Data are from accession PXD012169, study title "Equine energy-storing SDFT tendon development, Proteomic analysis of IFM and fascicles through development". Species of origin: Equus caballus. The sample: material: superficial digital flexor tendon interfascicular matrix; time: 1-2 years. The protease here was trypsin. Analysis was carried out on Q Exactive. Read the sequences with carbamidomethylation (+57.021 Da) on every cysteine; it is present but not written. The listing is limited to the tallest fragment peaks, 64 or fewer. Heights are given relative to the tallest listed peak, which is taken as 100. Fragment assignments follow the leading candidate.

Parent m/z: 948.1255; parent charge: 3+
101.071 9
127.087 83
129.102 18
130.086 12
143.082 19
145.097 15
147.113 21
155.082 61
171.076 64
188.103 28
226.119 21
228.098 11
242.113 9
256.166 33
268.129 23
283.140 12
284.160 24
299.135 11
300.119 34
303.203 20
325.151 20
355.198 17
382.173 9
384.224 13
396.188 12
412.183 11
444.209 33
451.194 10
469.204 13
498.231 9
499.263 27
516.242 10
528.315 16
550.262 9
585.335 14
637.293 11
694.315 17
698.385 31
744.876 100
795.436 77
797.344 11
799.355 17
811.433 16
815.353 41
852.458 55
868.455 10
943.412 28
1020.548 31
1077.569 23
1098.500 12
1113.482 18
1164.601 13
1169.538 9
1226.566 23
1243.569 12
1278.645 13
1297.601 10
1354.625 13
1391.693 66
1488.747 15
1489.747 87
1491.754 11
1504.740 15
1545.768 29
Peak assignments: no ion series assigned
Proposed sequence: no confident match
Observed mass: 2841.355 Da